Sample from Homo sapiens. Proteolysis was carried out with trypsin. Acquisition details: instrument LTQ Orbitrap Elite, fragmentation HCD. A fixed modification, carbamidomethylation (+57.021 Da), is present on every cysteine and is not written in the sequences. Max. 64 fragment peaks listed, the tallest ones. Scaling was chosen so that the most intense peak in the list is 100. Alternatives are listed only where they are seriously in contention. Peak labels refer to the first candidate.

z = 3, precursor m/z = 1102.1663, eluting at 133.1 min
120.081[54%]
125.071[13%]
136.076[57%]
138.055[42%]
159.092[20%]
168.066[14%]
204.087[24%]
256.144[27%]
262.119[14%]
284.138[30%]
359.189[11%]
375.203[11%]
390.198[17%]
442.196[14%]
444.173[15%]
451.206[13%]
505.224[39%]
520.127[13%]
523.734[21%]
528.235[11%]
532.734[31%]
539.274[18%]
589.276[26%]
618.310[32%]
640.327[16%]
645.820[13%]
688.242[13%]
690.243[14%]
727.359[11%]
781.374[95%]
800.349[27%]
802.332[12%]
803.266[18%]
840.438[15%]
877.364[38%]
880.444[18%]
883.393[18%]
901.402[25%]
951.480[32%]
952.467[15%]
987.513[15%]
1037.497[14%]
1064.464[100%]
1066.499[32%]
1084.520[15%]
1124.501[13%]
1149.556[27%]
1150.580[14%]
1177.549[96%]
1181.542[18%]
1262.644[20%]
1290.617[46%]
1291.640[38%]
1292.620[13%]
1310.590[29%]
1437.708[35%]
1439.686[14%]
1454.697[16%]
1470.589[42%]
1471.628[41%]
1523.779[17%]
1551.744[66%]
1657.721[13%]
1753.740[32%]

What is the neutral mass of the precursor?
3303.477 Da, which is the difference m/z − 1.00728 multiplied by 3.

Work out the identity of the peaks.
390.198 -> y3 +NEK, 505.224 -> y4 +D, 618.310 -> y5 +L, 781.374 -> y6 +Y, 880.444 -> y7 +V, 951.480 -> y8 +A, 1066.499 -> y9 +D, 1181.542 -> y10 +D, 1310.590 -> y11 +E, 1470.589 -> y12 +C, 1753.740 -> y14 +PW, 877.364 -> y14++, 800.349 -> b7, 901.402 -> b8 +T, 451.206 -> b8++, 1064.464 -> b9 +Y, 532.734 -> b9++, 1177.549 -> b10 +I, 589.276 -> b10++, 1290.617 -> b11 +L, 645.820 -> b11++, 1437.708 -> b12 +F, 1551.744 -> b13 +N, 883.393 -> b8-H2O, 442.196 -> b8-H2O++, 523.734 -> b9-H2O++, 1149.556 -> a10, 1262.644 -> a11, 256.144 -> internal-PW-CO, 262.119 -> internal-FN, 284.138 -> internal-PW, 375.203 -> internal-LFN, 444.173 -> internal-PWC, 688.242 -> internal-PWCED, 803.266 -> internal-PWCEDD, 120.081 -> immonium F, 136.076 -> immonium Y, 159.092 -> immonium W

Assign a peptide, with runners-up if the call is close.
  SRNPETDTYILFNPWCEDDAVYLDNEK - high, 99%

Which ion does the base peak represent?
Peak at m/z 1064.464, assigned b9: the first 9 residues (SRNPETDTY), charge 1+.

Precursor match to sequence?
A theoretical m/z of 1102.1628 puts the error at +3.2 ppm.

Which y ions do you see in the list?
y3, y4, y5, y6, y7, y8, y9, y10, y11, y12 and y14.

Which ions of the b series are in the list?
b7, b8, b9, b10, b11, b12 and b13.